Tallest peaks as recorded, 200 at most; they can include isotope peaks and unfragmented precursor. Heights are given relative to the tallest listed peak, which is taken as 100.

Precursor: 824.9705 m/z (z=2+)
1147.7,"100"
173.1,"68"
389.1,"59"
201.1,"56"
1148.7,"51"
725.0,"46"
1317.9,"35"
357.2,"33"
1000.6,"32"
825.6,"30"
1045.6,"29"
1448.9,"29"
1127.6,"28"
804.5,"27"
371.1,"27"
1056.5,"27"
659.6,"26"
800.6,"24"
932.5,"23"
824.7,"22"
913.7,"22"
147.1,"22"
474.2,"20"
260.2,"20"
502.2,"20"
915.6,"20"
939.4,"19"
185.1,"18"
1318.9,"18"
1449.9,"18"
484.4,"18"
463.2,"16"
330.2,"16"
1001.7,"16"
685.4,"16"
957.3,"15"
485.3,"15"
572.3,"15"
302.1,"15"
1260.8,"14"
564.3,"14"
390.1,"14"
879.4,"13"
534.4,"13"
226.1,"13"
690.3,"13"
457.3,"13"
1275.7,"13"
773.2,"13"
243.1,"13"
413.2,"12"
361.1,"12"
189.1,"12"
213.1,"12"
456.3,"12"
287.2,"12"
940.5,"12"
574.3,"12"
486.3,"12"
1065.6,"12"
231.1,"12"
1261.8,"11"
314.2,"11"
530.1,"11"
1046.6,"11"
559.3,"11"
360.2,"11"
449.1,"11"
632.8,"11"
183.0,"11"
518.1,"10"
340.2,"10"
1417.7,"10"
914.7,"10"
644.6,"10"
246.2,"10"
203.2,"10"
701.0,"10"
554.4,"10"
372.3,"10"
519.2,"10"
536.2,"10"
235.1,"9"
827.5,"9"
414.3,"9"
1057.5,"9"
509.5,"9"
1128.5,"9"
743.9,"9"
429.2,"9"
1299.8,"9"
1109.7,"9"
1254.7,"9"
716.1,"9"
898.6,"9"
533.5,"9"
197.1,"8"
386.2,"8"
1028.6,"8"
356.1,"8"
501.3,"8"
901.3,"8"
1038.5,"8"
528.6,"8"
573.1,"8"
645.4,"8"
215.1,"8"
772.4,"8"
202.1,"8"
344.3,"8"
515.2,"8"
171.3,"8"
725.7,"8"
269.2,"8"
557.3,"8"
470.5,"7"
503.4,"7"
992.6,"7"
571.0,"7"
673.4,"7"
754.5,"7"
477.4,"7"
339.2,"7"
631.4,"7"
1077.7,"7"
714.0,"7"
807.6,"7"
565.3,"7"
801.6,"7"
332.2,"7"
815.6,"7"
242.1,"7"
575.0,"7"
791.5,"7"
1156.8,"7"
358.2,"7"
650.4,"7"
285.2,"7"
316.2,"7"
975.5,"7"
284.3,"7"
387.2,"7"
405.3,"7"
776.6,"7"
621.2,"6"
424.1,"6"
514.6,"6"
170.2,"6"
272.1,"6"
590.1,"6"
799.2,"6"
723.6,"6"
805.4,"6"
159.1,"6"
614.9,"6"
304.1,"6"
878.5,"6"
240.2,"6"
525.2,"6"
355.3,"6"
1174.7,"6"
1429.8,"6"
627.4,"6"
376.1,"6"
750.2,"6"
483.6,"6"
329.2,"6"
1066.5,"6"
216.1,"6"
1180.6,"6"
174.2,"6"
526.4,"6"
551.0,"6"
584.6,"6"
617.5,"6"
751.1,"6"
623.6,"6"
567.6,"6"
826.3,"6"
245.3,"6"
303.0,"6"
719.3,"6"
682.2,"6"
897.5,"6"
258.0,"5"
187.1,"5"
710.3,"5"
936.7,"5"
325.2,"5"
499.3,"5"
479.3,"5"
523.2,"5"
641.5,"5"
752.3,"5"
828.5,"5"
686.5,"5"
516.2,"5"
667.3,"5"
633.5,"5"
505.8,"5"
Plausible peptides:
1. SIMGIFSLDLSKPIK | firm
Modified residues: none
Formula: C76H129N17O21S
Theoretical neutral mass: 1647.9270 Da
Intensity explained: 40%
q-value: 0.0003
Protein's organism: Ruminiclostridium cellulolyticum
Observed mass: 1647.926 Da
Stretches of unproven order: S1-I2, S11-K12
Matched peaks:
y1	147.1
y2	260.2
y3	357.2
y5	572.3
y6	685.4
y7	800.6
y8	913.7
y8^2+	457.3
y9	1000.6
y10	1147.7
y11	1260.8
y12	1317.9
y12^2+	659.6
y13	1448.9
y13^2+	725.0
b2	201.1
b3	332.2
b4	389.1
b5	502.2
b10	1077.7
y3-18	339.2
y3-17	340.2
y5-18	554.4
b2-18	183.0
b3-18	314.2
b4-18	371.1
b5-18	484.4
b6-18	631.4
b12-17	1275.7
a2	173.1
a3	304.1
a4	361.1
y3 iso1	358.2
b4-18 iso1	372.3
b4 iso1	390.1
b5 iso1	503.4
y6 iso1	686.5
y7 iso1	801.6
y8 iso1	914.7
y9 iso1	1001.7
y10 iso1	1148.7
y11 iso1	1261.8
y12 iso1	1318.9
y13 iso1	1449.9

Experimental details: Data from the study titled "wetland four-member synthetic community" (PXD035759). Experimental condition: organism: Ruminiclostridium cellulolyticum + Desulfovibrio vulgaris + Methanospirillum hungatei + Methanosaeta concilii; strain: H10 + Hildenborough + JF-1 + GP6; material: cells (quad-culture cell pellet); medium: modified VM medium with 10 g/L cellulose. Protease: trypsin. Mass spectrometer: LTQ Orbitrap Elite. Fragmentation method: HCD. Fragment m/z values are accurate only to about 0.5.